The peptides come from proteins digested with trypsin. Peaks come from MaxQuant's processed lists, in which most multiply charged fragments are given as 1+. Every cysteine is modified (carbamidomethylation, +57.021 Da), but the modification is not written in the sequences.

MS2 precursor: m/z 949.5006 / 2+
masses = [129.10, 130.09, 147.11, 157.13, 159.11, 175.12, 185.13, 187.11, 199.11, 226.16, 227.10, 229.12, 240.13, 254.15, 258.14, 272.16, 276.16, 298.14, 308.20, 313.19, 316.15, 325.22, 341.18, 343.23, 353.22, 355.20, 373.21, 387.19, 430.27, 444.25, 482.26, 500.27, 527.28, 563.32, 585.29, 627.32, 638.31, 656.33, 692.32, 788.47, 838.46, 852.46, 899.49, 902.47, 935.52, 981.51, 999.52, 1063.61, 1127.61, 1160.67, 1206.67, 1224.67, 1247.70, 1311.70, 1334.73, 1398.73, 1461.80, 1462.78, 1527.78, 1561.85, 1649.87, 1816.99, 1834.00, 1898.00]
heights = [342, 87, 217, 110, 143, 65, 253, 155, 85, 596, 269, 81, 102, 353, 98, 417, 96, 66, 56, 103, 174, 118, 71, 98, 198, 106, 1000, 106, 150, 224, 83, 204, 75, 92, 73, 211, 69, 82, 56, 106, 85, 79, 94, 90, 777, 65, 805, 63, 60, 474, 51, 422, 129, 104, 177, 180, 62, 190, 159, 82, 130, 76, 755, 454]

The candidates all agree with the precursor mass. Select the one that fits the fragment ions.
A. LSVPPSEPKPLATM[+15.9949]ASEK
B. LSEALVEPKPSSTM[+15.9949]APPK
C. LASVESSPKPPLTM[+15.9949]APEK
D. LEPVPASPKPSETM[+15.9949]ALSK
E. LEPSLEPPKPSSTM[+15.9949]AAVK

Pick C, LASVESSPKPPLTM[+15.9949]APEK.

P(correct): 0.99
Peak identities: y1-18 = 129.10, y1-17 = 130.09, y1 = 147.11, a2 = 157.13, int SV-28 = 159.11, b2 = 185.13, int SV = 187.11, int PE-28 = 199.11, int PK = 226.16, int PE = 227.10, int VE = 229.12, b3-18 = 254.15, y2-18 = 258.14, b3 = 272.16, y2 = 276.16, int APE = 298.14, int PPL = 308.20, int SPK = 313.19, int SVE = 316.15, b4-18 = 353.22, y3-18 = 355.20, y3 = 373.21, int ASVE = 387.19, y4 = 444.25, b5-18 = 482.26, b5 = 500.27, y5-64 = 527.28, int PPLTM[+15.9949]A = 627.32, b7-18 = 656.33, y6 = 692.32, y8-64 = 838.46, b9 = 899.49, y8 = 902.47, y9-64 = 935.52, y9-18 = 981.51, y9 = 999.52, y10-64 = 1063.61, y10 = 1127.61, y11-64 = 1160.67, b12 = 1206.67, y11 = 1224.67, y12-64 = 1247.70, y12 = 1311.70, y13-64 = 1334.73, y13 = 1398.73, b15-64 = 1461.80, y14 = 1527.78, y16-64 = 1649.87, parent = 1898.00